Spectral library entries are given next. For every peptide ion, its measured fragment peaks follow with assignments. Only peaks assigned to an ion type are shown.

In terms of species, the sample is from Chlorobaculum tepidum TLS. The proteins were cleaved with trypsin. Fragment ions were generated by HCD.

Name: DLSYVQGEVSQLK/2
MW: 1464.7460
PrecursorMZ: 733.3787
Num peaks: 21
201.12 100 a2
211.11 12 b2-H2O
216.10 16 int SQ
223.11 22 int SY-CO
229.12 46 b2
251.10 14 int SY
260.20 14 y2
298.14 54 b3-H2O
316.15 33 b3
350.17 13 int SYV
388.26 9 y3
461.21 26 b4-H2O
475.29 21 y4
574.36 17 y5
760.42 73 y7
870.47 13 y8-H2O
871.46 40 y8-NH3
888.48 37 y8
987.55 35 y9
1150.62 15 y10
1237.64 13 y11
Posterior probability: 0.99

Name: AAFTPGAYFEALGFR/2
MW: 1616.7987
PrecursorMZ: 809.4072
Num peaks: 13
226.12 13 int PGA
231.11 7 int FT-H2O
249.12 14 int FT
290.15 14 b3
379.21 7 y3
563.33 10 y5
614.31 12 y11^2
839.44 20 y7
1002.50 25 y8
1073.54 7 y9
1130.57 28 y10
1227.61 100 y11
1328.66 6 y12
Posterior probability: 0.99

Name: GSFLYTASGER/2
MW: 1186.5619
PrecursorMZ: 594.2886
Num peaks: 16
233.16 9 int FL-CO
261.16 5 int FL
264.14 3 a3
274.12 43 b3-H2O
292.13 19 b3
344.16 3 y3-NH3
361.18 4 y3
519.25 21 y5
585.28 3 p-H2O^2
603.27 3 y6-NH3
620.30 56 y6
765.35 10 y7-H2O
783.36 100 y7
878.44 4 y8-H2O
896.45 24 y8
1043.51 4 y9
Posterior probability: 0.99

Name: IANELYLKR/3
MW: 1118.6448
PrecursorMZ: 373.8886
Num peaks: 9
200.14 16 y3-NH3^2
286.19 16 y2-NH3
303.21 22 y2
315.13 18 int ANE
416.30 38 y3
579.36 100 y4
692.45 72 y5
803.48 10 y6-H2O
821.49 33 y6
Posterior probability: 0.99